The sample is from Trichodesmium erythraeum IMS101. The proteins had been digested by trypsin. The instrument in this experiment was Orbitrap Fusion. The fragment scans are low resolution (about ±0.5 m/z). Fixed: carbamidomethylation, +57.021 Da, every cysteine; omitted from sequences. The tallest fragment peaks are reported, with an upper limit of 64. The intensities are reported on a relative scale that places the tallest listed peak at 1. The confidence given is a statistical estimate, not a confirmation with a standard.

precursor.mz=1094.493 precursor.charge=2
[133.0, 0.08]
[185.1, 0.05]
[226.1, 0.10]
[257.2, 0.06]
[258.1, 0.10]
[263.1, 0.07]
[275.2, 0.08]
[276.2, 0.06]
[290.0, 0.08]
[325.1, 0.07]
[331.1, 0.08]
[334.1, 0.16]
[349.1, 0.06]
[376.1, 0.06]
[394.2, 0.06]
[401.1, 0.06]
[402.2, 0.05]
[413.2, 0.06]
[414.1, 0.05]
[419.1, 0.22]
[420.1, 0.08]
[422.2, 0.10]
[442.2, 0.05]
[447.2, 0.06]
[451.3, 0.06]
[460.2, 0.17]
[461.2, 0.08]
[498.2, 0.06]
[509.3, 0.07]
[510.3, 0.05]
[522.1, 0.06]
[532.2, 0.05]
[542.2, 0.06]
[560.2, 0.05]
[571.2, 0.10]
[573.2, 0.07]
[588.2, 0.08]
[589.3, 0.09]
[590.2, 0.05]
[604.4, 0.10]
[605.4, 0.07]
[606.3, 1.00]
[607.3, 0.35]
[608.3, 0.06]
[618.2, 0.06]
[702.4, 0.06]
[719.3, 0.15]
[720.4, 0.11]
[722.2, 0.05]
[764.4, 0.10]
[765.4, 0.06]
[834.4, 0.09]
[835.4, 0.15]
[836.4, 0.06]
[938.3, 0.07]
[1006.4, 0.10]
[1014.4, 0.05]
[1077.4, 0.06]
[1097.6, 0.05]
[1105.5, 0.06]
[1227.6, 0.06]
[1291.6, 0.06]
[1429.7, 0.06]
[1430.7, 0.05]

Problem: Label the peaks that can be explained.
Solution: 275.2 [y2 +QK] | 422.2 [y3 +F] | 509.3 [y4 +S] | 606.3 [y5 +P] | 719.3 [y6 +I] | 834.4 [y7 +D] | 331.1 [b3 +GLC] | 460.2 [b4 +E] | 257.2 [y2-H2O] | 258.1 [y2-NH3] | 588.2 [y5-H2O] | 442.2 [b4-H2O] | 571.2 [b5-H2O] | 1077.4 [b9-NH3] | 589.3 [b5 or y5-NH3] | 607.3 [y5 M+1]

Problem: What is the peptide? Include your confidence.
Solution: {"GLCEEMLNM[+15.9949]LM[+15.9949]DIPSFQK": "probable, 95%"}

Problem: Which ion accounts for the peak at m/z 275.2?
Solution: The ion y2 accounts for m/z 275.2: the last 2 residues (QK), charge 1+.